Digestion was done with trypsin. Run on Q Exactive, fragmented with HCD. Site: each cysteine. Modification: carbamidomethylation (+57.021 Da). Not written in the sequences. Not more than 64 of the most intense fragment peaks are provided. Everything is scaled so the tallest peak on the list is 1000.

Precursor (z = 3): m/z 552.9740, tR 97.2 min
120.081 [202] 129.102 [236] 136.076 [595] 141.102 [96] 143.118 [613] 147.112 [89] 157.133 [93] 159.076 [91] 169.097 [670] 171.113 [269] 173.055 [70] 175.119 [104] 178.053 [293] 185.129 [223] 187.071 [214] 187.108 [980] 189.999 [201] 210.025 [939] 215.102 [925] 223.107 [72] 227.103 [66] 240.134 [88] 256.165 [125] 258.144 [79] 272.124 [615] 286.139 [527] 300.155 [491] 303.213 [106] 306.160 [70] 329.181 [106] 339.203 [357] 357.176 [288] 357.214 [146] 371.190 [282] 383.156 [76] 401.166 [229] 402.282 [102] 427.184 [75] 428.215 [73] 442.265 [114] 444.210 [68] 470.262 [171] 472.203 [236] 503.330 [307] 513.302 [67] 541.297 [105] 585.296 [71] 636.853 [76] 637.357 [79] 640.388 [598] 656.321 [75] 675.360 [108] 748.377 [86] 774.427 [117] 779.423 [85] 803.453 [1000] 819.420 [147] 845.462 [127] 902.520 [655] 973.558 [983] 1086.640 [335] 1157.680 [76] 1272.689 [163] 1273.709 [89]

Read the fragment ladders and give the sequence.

Charge 3+ and m/z 552.9740 put the neutral mass of the precursor at 1655.900 Da.

y series, read from the C-terminus, beginning at water plus a proton (19.018):
y1 147.112: +128.094 = K
y2 303.213: +156.101 = R
y3 402.282: +99.069 = V
y4 503.330: +101.048 = T
y5 640.388: +137.058 = H
y6 803.453: +163.065 = Y
y7 902.520: +99.067 = V
y8 973.558: +71.038 = A
y9 1086.640: +113.082 = L/I
y10 1157.680: +71.040 = A
Interval from the last y ion to the full peptide (MH+): 499.23 = a gap, left open

b ions, from the N-terminus, starting at a proton (1.007):
b2 215.102: +214.095 = a mass that would fit D + V
b3 272.124: +57.022 = G

Across the two ladders, b 272.124 to the complement of y 1157.680: 228.11 = a mass that would fit D + L/I, or E + V, or M + P

Putting the steps together: [214.095]G[228.11]ALAVYHTVRK. This is not a full sequence. L = Leu or Ile.

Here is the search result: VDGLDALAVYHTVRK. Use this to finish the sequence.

Gap 214.095 -> VD (214.095)
Gap 228.11 -> LD (228.111)
Calculated mass 1655.900 Da; observed 1655.900 Da.

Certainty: secure, 99%
Interpreted peaks: y1-H2O (129.10); Y immonium (136.08); internal-GL-CO (143.12); y1 (147.11); internal-AL-CO (157.13); internal-DA-CO (159.08); internal-GL (171.11); internal-DG (173.06); internal-AL (185.13); internal-DA (187.07); a2 (187.11); b2 (215.10); internal-ALA (256.17); b3 (272.12); internal-DGL (286.14); internal-LDA (300.16); y2 (303.21); internal-GLDA (357.18); internal-DALA (371.19); internal-DGLD (401.17); y3 (402.28); y4 (503.33); y11++ (636.85); y11++ iso1 (637.36); y5 (640.39); y14++ (779.42); y6 (803.45); y7 (902.52); y8 (973.56); y9 (1086.64); y10 (1157.68)